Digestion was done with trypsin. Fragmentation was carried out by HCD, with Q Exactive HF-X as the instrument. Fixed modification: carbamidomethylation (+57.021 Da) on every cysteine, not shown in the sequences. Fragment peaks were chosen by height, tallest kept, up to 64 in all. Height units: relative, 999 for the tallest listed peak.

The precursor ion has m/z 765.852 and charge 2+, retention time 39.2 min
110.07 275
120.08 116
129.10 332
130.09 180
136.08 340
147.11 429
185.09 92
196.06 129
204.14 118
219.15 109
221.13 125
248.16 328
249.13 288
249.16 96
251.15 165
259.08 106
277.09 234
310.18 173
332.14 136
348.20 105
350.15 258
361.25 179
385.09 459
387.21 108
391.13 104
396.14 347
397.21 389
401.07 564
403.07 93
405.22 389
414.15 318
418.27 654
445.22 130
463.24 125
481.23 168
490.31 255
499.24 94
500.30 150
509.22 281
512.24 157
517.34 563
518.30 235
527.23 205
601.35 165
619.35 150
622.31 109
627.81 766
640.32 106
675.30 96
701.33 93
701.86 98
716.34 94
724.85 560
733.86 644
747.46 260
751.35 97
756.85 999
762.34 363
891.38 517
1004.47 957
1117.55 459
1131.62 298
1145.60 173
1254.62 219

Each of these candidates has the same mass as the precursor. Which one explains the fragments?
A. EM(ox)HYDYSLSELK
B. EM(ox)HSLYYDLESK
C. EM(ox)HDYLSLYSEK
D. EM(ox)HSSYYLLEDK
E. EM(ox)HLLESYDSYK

Option E, EM(ox)HLLESYDSYK. Tally of matched b and y ions: 7 for A, 7 for B, 7 for C, 7 for D and 16 for E.

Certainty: 99%
Labelled peaks: 147.11 = y1 +K | 310.18 = y2 +Y | 397.21 = y3 +S | 512.24 = y4 +D | 675.30 = y5 +Y | 762.34 = y6 +S | 891.38 = y7 +E | 1004.47 = y8 +L | 1117.55 = y9 +L | 1254.62 = y10 +H | 627.81 = y10++ | 701.33 = y11++ +M(ox) | 277.09 = b2 +EM(ox) | 414.15 = b3 +H | 527.23 = b4 +L | 640.32 = b5 +L | 129.10 = y1-H2O | 130.09 = y1-NH3 | 259.08 = b2-H2O | 350.15 = b3-CH4SO | 396.14 = b3-H2O | 463.24 = b4-CH4SO | 509.22 = b4-H2O | 622.31 = b5-H2O | 751.35 = b6-H2O | 499.24 = a4 | 756.85 = p-H2O++ | 251.15 = internal-HL | 110.07 = immonium H | 136.08 = immonium Y